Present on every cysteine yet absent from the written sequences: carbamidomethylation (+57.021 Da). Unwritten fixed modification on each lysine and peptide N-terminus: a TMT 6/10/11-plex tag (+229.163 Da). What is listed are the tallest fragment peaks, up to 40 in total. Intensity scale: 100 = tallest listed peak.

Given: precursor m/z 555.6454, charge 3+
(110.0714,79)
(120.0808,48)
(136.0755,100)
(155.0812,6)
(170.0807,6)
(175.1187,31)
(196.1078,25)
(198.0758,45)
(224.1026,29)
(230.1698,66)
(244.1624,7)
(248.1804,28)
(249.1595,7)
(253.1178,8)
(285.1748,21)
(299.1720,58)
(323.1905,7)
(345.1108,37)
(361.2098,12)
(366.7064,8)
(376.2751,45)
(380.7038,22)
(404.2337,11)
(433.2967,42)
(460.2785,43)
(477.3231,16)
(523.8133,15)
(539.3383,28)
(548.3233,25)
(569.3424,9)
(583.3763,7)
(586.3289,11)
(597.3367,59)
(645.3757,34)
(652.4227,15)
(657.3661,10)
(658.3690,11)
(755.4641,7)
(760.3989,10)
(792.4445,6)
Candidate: MVHYLFPDGK, 0.99
PTMs: only the fixed ones | Calculated mass: 1663.9162 Da | Source protein: Protein DPCD (Dpcd, Q8BPA8) | Residues: 25-34 | Precursor neutral mass: 1663.914 Da
What each peak is:
(110.0714,79) "H immonium"
(120.0808,48) "F immonium"
(136.0755,100) "Y immonium"
(155.0812,6) "unknown"
(170.0807,6) "unknown"
(175.1187,31) "unknown"
(196.1078,25) "unknown"
(198.0758,45) "unknown"
(224.1026,29) "unknown"
(230.1698,66) "tag ion"
(244.1624,7) "unknown"
(248.1804,28) "unknown"
(249.1595,7) "unknown"
(253.1178,8) "unknown"
(285.1748,21) "unknown"
(299.1720,58) "b3^2+"
(323.1905,7) "y4^2+"
(345.1108,37) "unknown"
(361.2098,12) "b1"
(366.7064,8) "unknown"
(376.2751,45) "y1"
(380.7038,22) "b4^2+"
(404.2337,11) "unknown"
(433.2967,42) "y2"
(460.2785,43) "b2"
(477.3231,16) "unknown"
(523.8133,15) "unknown"
(539.3383,28) "unknown"
(548.3233,25) "y3"
(569.3424,9) "a3"
(583.3763,7) "unknown"
(586.3289,11) "unknown"
(597.3367,59) "b3"
(645.3757,34) "y4"
(652.4227,15) "unknown"
(657.3661,10) "unknown"
(658.3690,11) "unknown"
(755.4641,7) "unknown"
(760.3989,10) "b4"
(792.4445,6) "y5"

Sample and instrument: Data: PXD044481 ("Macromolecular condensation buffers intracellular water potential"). Source organism: Mus musculus. Recorded for this sample: material: primary lung fibroblasts; tmt channels: control, hypoosmotic, hyperosmotic, low temperature, high temperature (duplicates) mixed in one run. Digest: trypsin. Spectra were recorded on Q Exactive using HCD fragmentation.